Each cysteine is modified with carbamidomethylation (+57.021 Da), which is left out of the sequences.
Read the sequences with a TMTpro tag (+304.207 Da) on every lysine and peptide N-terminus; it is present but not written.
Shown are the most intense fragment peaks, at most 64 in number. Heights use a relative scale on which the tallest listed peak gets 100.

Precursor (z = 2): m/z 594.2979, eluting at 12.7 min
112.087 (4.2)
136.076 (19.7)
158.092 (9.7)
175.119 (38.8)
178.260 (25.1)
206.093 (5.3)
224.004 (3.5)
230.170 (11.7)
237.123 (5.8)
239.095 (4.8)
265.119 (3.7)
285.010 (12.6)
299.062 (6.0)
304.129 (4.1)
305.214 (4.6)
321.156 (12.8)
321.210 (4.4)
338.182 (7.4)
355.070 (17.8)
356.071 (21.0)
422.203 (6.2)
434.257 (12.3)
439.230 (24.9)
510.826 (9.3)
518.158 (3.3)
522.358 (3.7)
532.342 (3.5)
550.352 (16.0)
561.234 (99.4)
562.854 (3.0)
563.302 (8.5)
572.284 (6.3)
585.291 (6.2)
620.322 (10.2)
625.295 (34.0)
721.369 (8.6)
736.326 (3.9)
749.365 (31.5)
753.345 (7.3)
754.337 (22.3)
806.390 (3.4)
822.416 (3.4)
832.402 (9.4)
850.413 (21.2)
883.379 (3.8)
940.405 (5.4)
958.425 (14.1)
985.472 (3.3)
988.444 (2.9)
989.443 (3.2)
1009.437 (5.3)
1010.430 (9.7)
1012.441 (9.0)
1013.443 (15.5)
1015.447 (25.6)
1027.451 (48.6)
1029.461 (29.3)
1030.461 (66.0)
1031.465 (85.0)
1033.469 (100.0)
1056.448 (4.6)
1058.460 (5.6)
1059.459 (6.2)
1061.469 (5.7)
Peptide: EEGETYR
Confidence: almost certain, 99%
Theoretical neutral mass: 1186.5791 Da
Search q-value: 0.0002
From protein: von Willebrand factor A domain-containing protein 8 (Vwa8, Q8CC88)
Protein's organism: Mus musculus
Precursor neutral mass: 1186.581 Da
Order taken from the database: none
Annotation:
mz,ion
112.09,imm. R-NH3
136.08,imm. Y
158.09,y1-NH3
175.12,y1
305.21,intact tag
321.16,y2-NH3
338.18,y2
422.20,y3-NH3
434.26,b1
439.23,y3
563.30,b2
585.29,p-H2O(2+)
620.32,b3
625.30,y5
721.37,a4
736.33,y6-H2O
749.37,b4
754.34,y6
822.42,a5
832.40,b5-H2O
850.41,b5

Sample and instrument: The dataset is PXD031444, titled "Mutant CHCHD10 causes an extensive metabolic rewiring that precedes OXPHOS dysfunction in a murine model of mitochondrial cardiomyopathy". Material from Mus musculus was analysed. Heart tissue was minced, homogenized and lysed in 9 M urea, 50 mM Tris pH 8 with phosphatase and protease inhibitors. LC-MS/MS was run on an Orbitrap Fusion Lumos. Conditions of this sample: material: heart. Proteins were subjected to digestion with trypsin. The fragmentation method was HCD, and the measurements were made on Orbitrap Fusion Lumos.